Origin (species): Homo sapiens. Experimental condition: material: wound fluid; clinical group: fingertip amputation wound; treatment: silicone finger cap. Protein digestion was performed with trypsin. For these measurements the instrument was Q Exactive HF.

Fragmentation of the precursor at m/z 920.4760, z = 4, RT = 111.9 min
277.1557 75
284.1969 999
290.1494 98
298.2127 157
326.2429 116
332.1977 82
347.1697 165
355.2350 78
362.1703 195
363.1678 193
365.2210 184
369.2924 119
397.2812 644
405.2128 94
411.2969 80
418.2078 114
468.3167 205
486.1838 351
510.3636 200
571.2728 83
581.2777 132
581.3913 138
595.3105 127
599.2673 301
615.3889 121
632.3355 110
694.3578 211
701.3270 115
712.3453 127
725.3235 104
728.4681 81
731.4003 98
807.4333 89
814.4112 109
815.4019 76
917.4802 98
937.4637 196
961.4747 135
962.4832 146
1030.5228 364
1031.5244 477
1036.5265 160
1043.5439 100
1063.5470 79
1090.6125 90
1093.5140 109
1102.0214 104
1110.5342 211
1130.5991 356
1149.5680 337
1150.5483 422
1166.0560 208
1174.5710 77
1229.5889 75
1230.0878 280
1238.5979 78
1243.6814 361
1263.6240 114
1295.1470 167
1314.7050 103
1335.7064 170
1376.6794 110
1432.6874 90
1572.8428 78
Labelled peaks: 277.1557 -> internal YL, 284.1969 -> b3, 290.1494 -> internal AFA, 298.2127 -> internal LIA, 326.2429 -> internal LVL, 332.1977 -> internal IAF, 347.1697 -> internal FAQ, 363.1678 -> internal AQY, 365.2210 -> y3, 397.2812 -> b4, 405.2128 -> internal QYL, 418.2078 -> internal AFAQ, 510.3636 -> b5, 581.3913 -> b6, 595.3105 -> y5, 725.3235 -> internal PFEDHV, 728.4681 -> b7, 937.4637 -> y8, 1030.5228 -> y17++, 1036.5265 -> y9, 1090.6125 -> b10, 1102.0214 -> y18-NH3++, 1110.5342 -> y18++, 1166.0560 -> y19-NH3++, 1174.5710 -> y19++, 1229.5889 -> y20-H2O++, 1230.0878 -> y20-NH3++, 1238.5979 -> y20++, 1295.1470 -> y21++, 1335.7064 -> y11, 1376.6794 -> y22++
ID: ALVLIAFAQYLQQC(+57.02)PFEDHVK(+58.01)LVNEVTEFAK
Confidence: medium, 70%
Alternative assignments: none
Measured neutral mass: 3677.875 Da